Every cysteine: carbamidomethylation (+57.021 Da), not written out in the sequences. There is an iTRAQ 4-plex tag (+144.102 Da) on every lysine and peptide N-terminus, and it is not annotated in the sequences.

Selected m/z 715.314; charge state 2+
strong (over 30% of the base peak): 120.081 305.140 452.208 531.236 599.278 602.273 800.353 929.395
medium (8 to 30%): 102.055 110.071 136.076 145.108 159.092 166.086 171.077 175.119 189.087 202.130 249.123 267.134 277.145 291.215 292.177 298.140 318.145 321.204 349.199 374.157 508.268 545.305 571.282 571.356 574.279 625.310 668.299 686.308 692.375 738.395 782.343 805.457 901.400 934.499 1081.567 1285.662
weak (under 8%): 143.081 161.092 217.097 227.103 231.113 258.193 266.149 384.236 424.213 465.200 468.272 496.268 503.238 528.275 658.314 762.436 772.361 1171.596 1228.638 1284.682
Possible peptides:
1. FCFSNEFSTF | secure
Chemical formula: C64[13C]3H88N13[15N]O19S; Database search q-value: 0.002; Termini: one end was not made by the enzyme
Fragment ions: 102.055 immonium E; 120.081 immonium F; 145.108 intact tag; 166.086 y1; 249.123 y2-H2O; 267.134 y2; 292.177 b1; 424.213 a2; 452.208 b2; 465.200 EFST internal; 571.282 a3; 599.278 b3; 658.314 a4; 668.299 b4-H2O; 686.308 b4; 772.361 a5; 782.343 b5-H2O; 800.353 b5; 901.400 a6; 929.395 b6

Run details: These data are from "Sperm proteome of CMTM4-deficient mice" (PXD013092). Sample origin: Mus musculus. Experimental condition: material: sperm; itraq mix: Cmtm4 knockout and wild type. Digestion enzyme: trypsin. MS instrument: Q Exactive.